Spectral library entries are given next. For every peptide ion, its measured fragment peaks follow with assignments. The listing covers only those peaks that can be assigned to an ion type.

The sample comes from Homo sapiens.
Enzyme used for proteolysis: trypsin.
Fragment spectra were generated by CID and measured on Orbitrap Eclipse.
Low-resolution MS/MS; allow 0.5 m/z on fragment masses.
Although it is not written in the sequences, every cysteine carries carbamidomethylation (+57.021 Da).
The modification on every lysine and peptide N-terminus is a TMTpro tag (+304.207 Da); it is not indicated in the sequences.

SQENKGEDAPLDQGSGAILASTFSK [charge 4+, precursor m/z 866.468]
451.38 329 y1
538.43 816 y2
539.38 108 y2+i
598.40 110 b5^2
685.50 547 y3
686.51 102 y3+i
691.45 97 b7^2
693.53 69 y11^2
748.88 173 b8^2
784.59 999 b9^2
786.52 145 y4
834.65 116 y14-18^2
889.68 295 b11^2
944.57 83 y6
947.05 197 b12^2
1011.21 283 b13^2
1083.17 86 b15^2
1147.30 448 b17^2
1203.85 419 b18^2
1260.37 161 b19^2
1295.92 160 b20^2
Chance of being right: 99%

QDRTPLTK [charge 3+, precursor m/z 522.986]
403.21 238 b4^2
451.35 577 y1
499.24 485 b6-18^2
508.31 780 b6^2
510.47 999 y6^2
548.33 411 b2
552.40 588 y2
567.83 456 y7^2
762.61 507 y4
884.55 253 b5-18
Chance of being right: 99%